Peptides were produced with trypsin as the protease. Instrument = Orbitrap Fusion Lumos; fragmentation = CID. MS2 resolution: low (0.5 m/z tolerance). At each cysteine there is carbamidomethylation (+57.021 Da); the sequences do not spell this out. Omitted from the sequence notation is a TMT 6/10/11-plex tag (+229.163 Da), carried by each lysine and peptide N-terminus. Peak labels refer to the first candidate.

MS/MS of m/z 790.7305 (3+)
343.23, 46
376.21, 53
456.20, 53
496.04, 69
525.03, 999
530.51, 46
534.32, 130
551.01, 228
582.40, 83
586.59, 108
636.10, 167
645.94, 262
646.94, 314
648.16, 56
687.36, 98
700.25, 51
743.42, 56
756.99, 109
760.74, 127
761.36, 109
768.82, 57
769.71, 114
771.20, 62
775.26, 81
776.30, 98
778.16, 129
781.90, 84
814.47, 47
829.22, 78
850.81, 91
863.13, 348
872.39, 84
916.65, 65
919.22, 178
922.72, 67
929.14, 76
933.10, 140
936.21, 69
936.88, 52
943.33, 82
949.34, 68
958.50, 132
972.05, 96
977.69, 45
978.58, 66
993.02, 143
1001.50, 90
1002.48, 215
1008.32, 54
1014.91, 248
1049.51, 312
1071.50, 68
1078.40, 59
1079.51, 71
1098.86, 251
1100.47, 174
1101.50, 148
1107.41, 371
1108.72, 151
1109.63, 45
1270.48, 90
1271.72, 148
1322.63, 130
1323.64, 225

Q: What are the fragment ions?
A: 343.23 b1, 456.20 b2, 525.03 y8²⁺, 582.40 y9²⁺, 646.94 y10²⁺, 687.36 b4, 743.42 y6-H2O, 760.74 y12²⁺, 761.36 y6, 863.13 b12²⁺, 922.72 y14²⁺, 943.33 b13²⁺, 1014.91 y16²⁺, 1078.40 b7, 1098.86 b16²⁺, 1322.63 b9

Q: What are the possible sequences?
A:
1) LLACYVEEDMRDCVLVR (99%)